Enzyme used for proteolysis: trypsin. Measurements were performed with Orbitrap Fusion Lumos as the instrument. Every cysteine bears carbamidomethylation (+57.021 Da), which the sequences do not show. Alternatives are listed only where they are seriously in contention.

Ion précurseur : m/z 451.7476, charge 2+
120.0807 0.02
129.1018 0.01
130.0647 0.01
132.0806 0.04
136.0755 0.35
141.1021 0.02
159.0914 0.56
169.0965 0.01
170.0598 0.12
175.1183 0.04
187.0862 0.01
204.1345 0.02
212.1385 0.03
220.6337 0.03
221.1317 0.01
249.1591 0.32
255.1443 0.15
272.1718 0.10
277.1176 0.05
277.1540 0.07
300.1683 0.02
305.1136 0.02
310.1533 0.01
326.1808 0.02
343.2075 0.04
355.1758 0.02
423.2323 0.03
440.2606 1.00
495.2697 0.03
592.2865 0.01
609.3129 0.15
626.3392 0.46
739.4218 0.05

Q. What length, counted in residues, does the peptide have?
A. 7 amino acid residues.

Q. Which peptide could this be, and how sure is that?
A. YLWPAPR (prob. 99%)

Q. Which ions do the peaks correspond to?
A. 440.2606 [y4+], 159.0914 [Imm-W], 626.3392 [y5+], 136.0755 [Imm-Y], 249.1591 [a2+], 255.1443 [y2-NH3+], 609.3129 [y5-NH3+], 272.1718 [y2+], 277.1540 [b2+], 739.4218 [y6+], 175.1183 [y1+], 343.2075 [y3+], 220.6337 [y4++], 423.2323 [y4-NH3+], 141.1021 [internal PA-CO], 326.1808 [y3-NH3+], 300.1683 [internal LW], 355.1758 [internal WPA], 169.0965 [internal PA]

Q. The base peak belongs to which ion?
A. The m/z 440.2606 peak is y4+, meaning the last 4 residues (PAPR), charge 1+.